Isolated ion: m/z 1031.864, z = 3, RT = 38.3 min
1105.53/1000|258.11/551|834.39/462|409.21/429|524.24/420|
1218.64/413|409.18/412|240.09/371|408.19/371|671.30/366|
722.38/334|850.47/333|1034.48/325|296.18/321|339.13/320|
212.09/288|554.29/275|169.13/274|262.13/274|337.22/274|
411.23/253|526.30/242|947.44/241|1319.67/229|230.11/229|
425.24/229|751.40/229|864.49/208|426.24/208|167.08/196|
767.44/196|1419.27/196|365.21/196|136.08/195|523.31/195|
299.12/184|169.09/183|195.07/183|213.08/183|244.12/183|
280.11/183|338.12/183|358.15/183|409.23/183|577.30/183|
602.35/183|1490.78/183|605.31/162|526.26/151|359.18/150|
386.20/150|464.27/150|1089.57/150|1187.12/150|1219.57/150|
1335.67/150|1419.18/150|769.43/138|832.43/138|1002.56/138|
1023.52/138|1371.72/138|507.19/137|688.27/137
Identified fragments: 409.21 = y3, 524.24 = y4, 671.30 = y5, 834.39 = y6, 947.44 = y7, 1034.48 = y8, 1105.53 = y9, 1218.64 = y10, 1187.12 = y21(2+), 258.11 = b2, 554.29 = b10(2+), 244.12 = y2-H2O, 240.09 = b2-H2O, 408.19 = b4-H2O, 409.18 = b4-NH3, 605.31 = b6-NH3, 832.43 = b8-H2O, 1089.57 = b10-H2O, 1371.72 = b13-NH3, 230.11 = a2, 411.23 = PAIE internal, 425.24 = PVVE internal, 426.24 = EKPA internal
Proposed peptides:
1) QEPAPVVEEKPAIESGTIIASIYFDFDK [90%]
Molecular formula: C142H217N31O46
Share of listed intensity explained: 48%
Cleavages seen: 11 of 27
Observed mass: 3092.570 Da
Order not fixed by the main ion series: Q1-E2, P3-V7, E8-K10, P11-I18, F26-K28

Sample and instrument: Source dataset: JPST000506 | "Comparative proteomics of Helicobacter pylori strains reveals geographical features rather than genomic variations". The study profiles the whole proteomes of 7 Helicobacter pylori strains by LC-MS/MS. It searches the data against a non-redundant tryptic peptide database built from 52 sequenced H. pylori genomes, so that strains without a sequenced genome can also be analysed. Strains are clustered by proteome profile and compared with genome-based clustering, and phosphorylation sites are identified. Enzyme used for proteolysis: trypsin.